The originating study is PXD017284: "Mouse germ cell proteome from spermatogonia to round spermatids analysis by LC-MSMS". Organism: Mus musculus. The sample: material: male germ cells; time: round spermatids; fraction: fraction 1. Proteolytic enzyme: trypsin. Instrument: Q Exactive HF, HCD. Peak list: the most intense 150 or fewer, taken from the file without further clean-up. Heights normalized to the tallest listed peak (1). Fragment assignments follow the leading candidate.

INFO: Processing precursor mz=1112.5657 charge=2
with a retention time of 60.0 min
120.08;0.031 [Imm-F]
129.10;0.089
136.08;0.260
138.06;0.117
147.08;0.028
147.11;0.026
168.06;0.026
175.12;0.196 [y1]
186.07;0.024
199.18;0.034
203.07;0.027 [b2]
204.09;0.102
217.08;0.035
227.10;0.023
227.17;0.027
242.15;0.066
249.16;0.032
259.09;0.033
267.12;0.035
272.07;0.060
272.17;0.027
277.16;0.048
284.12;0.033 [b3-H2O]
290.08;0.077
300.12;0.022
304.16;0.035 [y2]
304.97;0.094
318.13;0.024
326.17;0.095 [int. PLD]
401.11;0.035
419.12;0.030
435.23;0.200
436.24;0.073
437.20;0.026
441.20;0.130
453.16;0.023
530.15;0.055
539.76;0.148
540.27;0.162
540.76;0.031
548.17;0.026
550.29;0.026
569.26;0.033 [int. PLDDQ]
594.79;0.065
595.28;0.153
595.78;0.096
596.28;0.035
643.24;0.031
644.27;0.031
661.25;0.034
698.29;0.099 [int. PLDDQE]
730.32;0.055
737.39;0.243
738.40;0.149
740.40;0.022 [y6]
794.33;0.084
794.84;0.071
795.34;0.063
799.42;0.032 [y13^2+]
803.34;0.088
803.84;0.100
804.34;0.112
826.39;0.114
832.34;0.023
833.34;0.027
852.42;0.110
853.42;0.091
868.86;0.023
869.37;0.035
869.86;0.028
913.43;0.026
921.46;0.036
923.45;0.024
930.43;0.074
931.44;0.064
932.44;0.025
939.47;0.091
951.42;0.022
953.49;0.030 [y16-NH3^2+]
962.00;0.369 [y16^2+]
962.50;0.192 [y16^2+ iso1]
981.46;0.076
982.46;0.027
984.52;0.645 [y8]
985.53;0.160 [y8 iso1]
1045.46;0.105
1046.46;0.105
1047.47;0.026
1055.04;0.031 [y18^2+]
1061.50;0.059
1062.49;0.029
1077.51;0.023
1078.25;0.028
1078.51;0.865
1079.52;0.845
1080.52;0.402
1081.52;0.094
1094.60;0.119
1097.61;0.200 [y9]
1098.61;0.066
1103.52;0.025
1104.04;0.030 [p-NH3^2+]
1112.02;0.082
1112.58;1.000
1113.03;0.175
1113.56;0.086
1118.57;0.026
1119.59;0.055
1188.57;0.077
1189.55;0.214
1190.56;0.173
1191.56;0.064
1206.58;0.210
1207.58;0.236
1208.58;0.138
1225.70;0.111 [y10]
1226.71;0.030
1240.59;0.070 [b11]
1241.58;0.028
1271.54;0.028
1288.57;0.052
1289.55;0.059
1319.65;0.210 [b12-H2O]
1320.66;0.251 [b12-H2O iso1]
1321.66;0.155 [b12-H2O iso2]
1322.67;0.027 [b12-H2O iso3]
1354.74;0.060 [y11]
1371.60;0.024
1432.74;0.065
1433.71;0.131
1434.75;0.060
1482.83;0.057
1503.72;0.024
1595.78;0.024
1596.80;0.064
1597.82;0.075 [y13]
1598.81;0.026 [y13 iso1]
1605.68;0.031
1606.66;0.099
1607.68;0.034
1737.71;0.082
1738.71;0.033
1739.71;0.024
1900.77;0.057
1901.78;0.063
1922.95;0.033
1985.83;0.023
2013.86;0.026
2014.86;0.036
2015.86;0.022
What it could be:
- DSVPLDDQEKLPFTVVHER: 0.99
Mods: none
Molecular formula: C98H154N26O33
Explained intensity: 23%
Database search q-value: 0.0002
Protein: GPI-anchor transamidase component PIGS (Pigs, Q6PD26)
Protein positions: 72-90
Precursor neutral mass: 2223.117 Da